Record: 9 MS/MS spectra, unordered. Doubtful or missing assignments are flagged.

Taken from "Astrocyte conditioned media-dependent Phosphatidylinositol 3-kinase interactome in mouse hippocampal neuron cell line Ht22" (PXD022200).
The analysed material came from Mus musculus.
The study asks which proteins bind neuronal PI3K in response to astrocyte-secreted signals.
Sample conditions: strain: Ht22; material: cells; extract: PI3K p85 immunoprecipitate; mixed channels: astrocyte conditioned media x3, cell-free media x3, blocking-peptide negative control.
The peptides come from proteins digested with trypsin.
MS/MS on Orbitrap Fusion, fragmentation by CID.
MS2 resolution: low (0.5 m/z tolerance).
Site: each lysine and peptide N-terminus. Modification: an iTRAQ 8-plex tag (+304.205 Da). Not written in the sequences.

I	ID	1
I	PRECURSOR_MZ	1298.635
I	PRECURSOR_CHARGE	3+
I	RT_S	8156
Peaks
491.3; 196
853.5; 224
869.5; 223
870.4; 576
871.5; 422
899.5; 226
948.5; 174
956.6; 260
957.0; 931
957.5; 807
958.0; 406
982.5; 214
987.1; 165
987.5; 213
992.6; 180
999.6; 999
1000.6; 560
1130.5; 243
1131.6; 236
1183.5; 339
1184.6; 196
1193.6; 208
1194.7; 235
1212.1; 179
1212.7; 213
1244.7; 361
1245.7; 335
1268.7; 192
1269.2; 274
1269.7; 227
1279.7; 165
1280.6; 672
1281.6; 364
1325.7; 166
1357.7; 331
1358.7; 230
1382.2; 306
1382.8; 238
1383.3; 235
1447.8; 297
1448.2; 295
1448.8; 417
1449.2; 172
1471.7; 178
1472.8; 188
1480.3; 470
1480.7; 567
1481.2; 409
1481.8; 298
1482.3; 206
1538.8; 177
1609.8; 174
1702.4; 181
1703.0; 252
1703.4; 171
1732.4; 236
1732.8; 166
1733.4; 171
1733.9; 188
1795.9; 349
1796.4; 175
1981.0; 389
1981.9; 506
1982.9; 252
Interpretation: ADNNFNKEQQN[Deamidated]AFYEILNMPNLN[Deamidated]EEQR
Certainty: less likely
Next best: ADNNFNKEQQN[Deamidated]AFYEILNMPNLNEEQ[Deamidated]R - less likely; ADNNFNKEQQN[Deamidated]AFYEILN[Deamidated]MPNLNEEQR - less likely
Positional isomers that this scan does not fully resolve.
Annotation, taking the likeliest candidate:
mz,ion
491.3,b_2
899.5,b_10^2
957.0,b_11^2
982.5,y_8-H2O or y_16-H2O^2
992.6,b_12^2
1212.1,b_15^2
1268.7,b_16^2
1382.2,b_18^2
1447.8,b_19^2
1471.7,y_12
1472.8,y_12 iso1
1609.8,b_22^2
1702.4,y_25^2
1796.4,b_25^2

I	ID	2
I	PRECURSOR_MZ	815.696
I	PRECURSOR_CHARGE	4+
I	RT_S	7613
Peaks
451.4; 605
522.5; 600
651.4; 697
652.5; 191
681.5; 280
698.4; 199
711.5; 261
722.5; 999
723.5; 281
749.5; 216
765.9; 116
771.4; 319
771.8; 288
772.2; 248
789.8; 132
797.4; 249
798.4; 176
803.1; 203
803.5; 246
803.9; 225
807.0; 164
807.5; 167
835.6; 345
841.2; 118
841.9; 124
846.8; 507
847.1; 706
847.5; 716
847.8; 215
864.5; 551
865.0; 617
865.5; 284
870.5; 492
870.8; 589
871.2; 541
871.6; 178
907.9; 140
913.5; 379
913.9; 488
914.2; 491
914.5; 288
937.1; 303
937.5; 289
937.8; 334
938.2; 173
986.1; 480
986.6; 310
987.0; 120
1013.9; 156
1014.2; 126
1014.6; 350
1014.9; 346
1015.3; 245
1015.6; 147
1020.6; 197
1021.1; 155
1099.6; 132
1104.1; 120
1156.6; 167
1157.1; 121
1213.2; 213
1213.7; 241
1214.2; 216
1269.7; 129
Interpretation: N[Deamidated]GFIQSLKDDPSQSANLLAEAK
Certainty: more likely than not
Next best: NGFIQ[Deamidated]SLKDDPSQSANLLAEAK - less likely
Positional isomers that this scan does not fully resolve.
Protein's organism: Staphylococcus aureus
Annotation, taking the likeliest candidate:
mz,ion
451.4,y_1
522.5,y_2
651.4,y_3
652.5,y_3 iso1
722.5,y_4
723.5,y_4 iso1
749.5,b_8^2
807.0,b_9^2
835.6,y_5
847.5,b_5-H2O
864.5,b_10^2
1020.6,b_13^2
1099.6,b_15^2
1156.6,b_16^2
1213.2,b_17^2
1269.7,b_18^2

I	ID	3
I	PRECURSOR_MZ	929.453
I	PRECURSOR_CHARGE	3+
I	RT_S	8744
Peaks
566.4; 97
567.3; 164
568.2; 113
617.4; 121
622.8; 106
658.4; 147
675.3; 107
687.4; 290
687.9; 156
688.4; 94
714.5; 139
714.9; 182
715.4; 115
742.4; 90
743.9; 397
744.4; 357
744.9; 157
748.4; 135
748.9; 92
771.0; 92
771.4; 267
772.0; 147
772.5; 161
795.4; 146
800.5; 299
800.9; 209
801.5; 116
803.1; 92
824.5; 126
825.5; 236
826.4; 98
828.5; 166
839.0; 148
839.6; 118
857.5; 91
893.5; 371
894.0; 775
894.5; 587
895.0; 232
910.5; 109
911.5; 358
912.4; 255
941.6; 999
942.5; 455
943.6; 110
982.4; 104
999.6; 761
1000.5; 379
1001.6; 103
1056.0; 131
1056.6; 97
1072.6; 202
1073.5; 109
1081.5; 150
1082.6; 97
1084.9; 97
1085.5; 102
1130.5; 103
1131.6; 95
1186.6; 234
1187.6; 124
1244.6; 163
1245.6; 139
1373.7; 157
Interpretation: EQQ[Deamidated]NAFYEILNMPNLNEEQR isolated at M+1
Certainty: less likely
Next best: EQQN[Deamidated]AFYEILNMPNLN[Deamidated]EEQR - less likely; EQQNAFYEILN[Deamidated]MPNLNEEQR isolated at M+1 - less likely; EQQN[Deamidated]AFYEILNMPNLNEEQ[Deamidated]R - less likely
Annotation, taking the likeliest candidate:
mz,ion
622.8,y_10^2
658.4,y_5-NH3 or b_8^2
675.3,y_5
771.4,b_10^2 or y_6-NH3
800.5,y_13^2
828.5,b_11^2
894.0,b_12^2
999.6,y_8
1000.5,y_8 iso1
1056.0,b_15^2
1130.5,y_9
1186.6,b_7
1187.6,b_7 iso1
1244.6,y_10
1245.6,y_10 iso1

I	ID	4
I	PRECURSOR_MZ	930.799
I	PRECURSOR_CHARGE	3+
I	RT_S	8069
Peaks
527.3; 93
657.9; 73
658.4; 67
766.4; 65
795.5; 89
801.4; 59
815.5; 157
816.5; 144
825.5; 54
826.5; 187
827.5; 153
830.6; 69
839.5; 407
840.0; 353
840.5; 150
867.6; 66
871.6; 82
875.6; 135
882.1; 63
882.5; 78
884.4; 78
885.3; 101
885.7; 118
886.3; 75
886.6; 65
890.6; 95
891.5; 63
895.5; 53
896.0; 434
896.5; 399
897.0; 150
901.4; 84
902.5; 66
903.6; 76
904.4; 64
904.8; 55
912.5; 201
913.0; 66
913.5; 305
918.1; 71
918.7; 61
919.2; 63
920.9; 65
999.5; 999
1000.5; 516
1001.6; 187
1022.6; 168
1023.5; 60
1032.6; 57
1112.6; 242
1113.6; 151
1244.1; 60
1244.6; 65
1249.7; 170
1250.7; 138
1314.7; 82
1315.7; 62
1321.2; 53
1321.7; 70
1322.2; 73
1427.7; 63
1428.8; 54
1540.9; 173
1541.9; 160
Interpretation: EQQNAFYEILHLPNLNEEQR isolated at M+1
Certainty: about even
Next best: EQQNAFYEILHLPNLN[Deamidated]EEQR - less likely; EQQNAFYEILHLPNLNEEQ[Deamidated]R - less likely
Annotation, taking the likeliest candidate:
mz,ion
830.6,b_11-H2O^2
839.5,b_11^2
875.6,b_5
896.0,b_12^2
999.5,y_8
1000.5,y_8 iso1
1022.6,b_6
1023.5,b_6 iso1
1112.6,y_9
1113.6,y_9 iso1
1244.1,b_18^2
1249.7,y_10
1250.7,y_10 iso1
1314.7,b_8
1315.7,b_8 iso1
1427.7,b_9
1428.8,b_9 iso1
1540.9,b_10
1541.9,b_10 iso1

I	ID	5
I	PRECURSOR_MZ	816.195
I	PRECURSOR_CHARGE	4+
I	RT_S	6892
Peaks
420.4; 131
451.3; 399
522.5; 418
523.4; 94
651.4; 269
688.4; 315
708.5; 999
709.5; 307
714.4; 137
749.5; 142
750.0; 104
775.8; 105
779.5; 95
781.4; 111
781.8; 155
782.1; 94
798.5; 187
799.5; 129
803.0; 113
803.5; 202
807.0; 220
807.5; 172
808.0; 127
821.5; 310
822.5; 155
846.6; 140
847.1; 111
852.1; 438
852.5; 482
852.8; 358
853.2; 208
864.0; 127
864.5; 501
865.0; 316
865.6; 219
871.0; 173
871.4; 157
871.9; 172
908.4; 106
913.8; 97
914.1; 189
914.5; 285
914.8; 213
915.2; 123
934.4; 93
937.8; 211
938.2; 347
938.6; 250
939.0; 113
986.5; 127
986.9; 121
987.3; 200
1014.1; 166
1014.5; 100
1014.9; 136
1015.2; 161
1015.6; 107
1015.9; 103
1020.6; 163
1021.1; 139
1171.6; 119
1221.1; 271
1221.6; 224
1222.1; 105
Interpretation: N[Deamidated]GFIQSLKDDPSQSTNVLGEAK
Certainty: highly likely
Next best: NGFIQ[Deamidated]SLKDDPSQSTNVLGEAK - less likely
Positional isomers that this scan does not fully resolve.
Monoisotopic mass: 3260.7657 Da
Protein's organism: Staphylococcus aureus
Annotation, taking the likeliest candidate:
mz,ion
420.4,b_1
451.3,y_1
522.5,y_2
523.4,y_2 iso1
651.4,y_3
708.5,y_4
709.5,y_4 iso1
749.5,b_8^2
803.5,y_5-H2O
807.0,b_9^2
821.5,y_5
822.5,y_5 iso1
864.5,b_10^2
1020.6,b_13^2
1171.6,b_16^2
1221.1,b_17^2

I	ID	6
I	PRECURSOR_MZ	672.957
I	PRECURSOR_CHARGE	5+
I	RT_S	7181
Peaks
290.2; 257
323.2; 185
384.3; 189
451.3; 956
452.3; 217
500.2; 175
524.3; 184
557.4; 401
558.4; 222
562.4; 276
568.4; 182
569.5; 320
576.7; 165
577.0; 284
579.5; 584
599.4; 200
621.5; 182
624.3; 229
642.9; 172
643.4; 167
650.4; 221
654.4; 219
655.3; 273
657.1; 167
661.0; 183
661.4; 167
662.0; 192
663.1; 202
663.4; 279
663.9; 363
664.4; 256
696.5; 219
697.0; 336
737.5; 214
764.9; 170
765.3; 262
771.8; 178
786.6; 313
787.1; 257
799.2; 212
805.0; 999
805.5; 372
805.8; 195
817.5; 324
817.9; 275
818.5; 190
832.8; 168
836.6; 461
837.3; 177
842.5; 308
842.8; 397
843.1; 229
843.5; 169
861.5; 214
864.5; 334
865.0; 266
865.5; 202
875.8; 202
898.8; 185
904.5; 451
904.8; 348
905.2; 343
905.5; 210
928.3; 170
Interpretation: N[Deamidated]GFIQSLKDDPSQSAN[Deamidated]VLGEAQK
Certainty: about even
Next best: N[Deamidated]GFIQSLKDDPSQ[Deamidated]SANVLGEAQK - less likely; N[Deamidated]GFIQSLKDDPSQSANVLGEAQK isolated at M+1 - less likely
Annotation, taking the likeliest candidate:
mz,ion
451.3,y_1
452.3,y_1 iso1
562.4,y_2-NH3
579.5,y_2
624.3,b_3
650.4,y_3
737.5,b_4
817.5,y_13^2
836.6,y_5
864.5,b_10^2

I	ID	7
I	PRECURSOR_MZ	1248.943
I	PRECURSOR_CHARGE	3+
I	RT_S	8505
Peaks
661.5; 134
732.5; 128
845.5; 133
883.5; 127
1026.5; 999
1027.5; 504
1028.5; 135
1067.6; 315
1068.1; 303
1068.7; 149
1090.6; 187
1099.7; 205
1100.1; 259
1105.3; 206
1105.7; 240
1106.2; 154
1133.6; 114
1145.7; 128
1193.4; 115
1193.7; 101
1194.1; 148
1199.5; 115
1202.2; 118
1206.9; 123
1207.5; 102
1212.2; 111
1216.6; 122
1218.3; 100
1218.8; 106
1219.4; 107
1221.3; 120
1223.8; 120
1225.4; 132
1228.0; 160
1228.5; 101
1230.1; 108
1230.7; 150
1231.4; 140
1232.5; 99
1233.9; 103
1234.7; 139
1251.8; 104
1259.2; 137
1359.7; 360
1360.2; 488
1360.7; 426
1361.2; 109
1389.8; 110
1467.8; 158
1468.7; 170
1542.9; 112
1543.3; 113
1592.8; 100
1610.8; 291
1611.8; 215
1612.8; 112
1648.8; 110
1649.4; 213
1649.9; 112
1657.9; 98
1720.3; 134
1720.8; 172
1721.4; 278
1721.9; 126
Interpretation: GSLVALGFSDGQEARPEDIGWLN[Deamidated]GYN[Deamidated]ETTGER
Certainty: about even
Next best: GSLVALGFSDGQEARPEDIGWLN[Deamidated]GYNETTGER isolated at M+1 - less likely; GSLVALGFSDGQ[Deamidated]EARPEDIGWLN[Deamidated]GYNETTGER - less likely
Protein's organism: Mus musculus
Annotation, taking the likeliest candidate:
mz,ion
661.5,b_4
732.5,b_5
845.5,b_6
1067.6,b_18^2
1090.6,y_19^2
1099.7,y_30^3
1219.4,y_21^2
1251.8,b_10
1359.7,b_23^2
1542.9,y_28^2
1648.8,y_30^2
1721.4,b_30^2

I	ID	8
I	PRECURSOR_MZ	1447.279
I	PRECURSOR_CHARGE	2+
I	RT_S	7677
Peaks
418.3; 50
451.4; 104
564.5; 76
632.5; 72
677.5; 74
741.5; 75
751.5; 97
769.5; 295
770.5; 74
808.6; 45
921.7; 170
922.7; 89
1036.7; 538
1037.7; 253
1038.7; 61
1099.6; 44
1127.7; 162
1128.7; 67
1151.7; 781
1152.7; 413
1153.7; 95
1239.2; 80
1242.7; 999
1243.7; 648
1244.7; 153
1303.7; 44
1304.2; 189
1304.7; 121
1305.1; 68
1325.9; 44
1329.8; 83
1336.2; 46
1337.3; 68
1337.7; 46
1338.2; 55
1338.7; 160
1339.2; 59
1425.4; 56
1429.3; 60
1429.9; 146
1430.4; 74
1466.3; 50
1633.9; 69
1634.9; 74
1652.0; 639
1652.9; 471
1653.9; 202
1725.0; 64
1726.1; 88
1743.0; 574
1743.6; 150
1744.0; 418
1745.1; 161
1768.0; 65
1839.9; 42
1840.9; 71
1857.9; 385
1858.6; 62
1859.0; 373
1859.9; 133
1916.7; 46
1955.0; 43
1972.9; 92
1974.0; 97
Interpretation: IITHPNFN[Deamidated]GNTLDN[Deamidated]DIMLIK
Certainty: almost certain
Next best: -
Monoisotopic mass: 2892.5517 Da
Protein's organism: Sus scrofa
Annotation:
mz,ion
418.3,b_1
451.4,y_1
564.5,y_2
632.5,b_3
677.5,y_3
751.5,b_4-H2O
769.5,b_4
770.5,b_4 iso1
808.6,y_4
921.7,y_5
922.7,y_5 iso1
1036.7,y_6
1037.7,y_6 iso1
1099.6,a_7
1127.7,b_7
1128.7,b_7 iso1
1151.7,y_7
1152.7,y_7 iso1
1242.7,b_8
1243.7,b_8 iso1
1633.9,y_12-H2O
1652.0,y_12
1652.9,y_12 iso1
1725.0,b_13-H2O
1743.0,b_13
1839.9,b_14-H2O
1840.9,b_14-NH3
1857.9,b_14
1955.0,b_15-H2O
1972.9,b_15
1974.0,b_15 iso1

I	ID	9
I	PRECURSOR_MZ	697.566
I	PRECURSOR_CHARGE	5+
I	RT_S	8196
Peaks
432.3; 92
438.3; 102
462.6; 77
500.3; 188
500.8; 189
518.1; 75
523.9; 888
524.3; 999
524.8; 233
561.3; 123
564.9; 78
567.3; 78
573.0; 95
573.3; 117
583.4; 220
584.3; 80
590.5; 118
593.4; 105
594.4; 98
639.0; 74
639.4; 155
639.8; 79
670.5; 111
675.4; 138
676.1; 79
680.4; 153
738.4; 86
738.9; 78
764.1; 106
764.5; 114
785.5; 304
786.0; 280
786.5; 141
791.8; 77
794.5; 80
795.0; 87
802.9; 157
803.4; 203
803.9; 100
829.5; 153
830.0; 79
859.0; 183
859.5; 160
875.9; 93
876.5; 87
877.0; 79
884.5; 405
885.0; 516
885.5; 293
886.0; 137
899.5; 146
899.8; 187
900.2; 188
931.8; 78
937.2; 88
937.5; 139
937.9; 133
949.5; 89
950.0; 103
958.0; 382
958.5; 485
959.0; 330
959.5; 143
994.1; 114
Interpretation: FN[Deamidated]KEQQNAFYEILHLPNLNEEQR
Certainty: more likely than not
Next best: FNKEQQN[Deamidated]AFYEILHLPNLNEEQR - less likely
Positional isomers that this scan does not fully resolve.
Protein's organism: Staphylococcus aureus
Annotation, taking the likeliest candidate:
mz,ion
432.3,y_3
500.3,b_3^2 or y_8^2
561.3,y_4
564.9,b_4^2
567.3,b_2
675.4,y_5
738.4,y_12^2
785.5,b_8^2
802.9,y_13^2
859.0,b_9^2
884.5,y_14^2
958.0,y_15^2